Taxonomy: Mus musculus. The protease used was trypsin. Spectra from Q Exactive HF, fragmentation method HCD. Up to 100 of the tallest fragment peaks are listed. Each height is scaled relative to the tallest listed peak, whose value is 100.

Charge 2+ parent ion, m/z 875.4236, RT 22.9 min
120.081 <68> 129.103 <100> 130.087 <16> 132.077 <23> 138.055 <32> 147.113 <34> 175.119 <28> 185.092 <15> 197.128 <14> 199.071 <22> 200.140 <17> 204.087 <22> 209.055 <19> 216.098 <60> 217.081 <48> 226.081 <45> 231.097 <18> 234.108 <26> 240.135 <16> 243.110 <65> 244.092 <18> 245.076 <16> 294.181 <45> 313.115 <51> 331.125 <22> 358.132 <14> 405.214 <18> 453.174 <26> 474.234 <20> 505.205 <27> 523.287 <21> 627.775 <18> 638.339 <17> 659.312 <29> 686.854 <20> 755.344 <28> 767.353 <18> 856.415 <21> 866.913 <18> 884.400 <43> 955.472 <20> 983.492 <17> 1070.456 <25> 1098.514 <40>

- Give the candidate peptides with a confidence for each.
  SRTEQGPQVDETQFK (confidence 99%)

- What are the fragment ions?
  - 120.081: imm(F)
- 129.103: y1-H2O
- 130.087: y1-NH3
- 147.113: y1
- 294.181: y2
- 405.214: y3-NH3
- 474.234: b4
- 523.287: y4
- 659.312: b6
- 767.353: y6
- 866.913: parent-NH3^2
- 983.492: b9
- 1098.514: b10

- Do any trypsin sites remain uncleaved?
  Yes; the enzyme missed 1, after R2.

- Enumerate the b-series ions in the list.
  b4, b6, b9 and b10.

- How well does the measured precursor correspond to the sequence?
  The computed m/z is 875.4237; the error is therefore -0.2 ppm.